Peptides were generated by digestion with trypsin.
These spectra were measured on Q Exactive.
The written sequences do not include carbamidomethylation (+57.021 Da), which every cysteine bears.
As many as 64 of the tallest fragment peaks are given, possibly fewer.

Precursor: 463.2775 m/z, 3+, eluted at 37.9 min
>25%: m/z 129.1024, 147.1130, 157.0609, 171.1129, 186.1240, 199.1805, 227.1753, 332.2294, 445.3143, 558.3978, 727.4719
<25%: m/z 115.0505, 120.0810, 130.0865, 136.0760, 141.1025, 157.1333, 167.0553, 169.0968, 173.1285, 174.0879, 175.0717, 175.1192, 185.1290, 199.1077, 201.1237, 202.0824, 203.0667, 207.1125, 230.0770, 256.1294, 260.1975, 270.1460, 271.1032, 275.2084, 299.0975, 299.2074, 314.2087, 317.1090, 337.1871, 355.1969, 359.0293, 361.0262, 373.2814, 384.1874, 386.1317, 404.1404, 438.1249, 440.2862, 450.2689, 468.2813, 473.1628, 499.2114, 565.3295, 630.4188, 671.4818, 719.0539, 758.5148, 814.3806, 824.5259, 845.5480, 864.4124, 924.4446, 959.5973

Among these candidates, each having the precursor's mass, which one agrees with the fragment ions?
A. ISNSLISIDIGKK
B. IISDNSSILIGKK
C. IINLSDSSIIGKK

It's B: IISDNSSILIGKK.

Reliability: 99%
Marked peaks:
129.1024 → y1-H2O
130.0865 → y1-NH3
147.1130 → y1
199.1805 → a2
227.1753 → b2
275.2084 → y2
299.0975 → internal SDN-H2O
299.2074 → internal IGK
314.2087 → b3
317.1090 → internal SDN
332.2294 → y3
404.1404 → internal SDNS
445.3143 → y4
558.3978 → y5
671.4818 → y6
758.5148 → y7
845.5480 → y8
959.5973 → y9
Looks chimeric with: TPPASVLIK (2+, m/z 463.29): b2 199.1077, y2 260.1975, y3 373.2814, y6 630.4188, y7 727.4719, y8 824.5259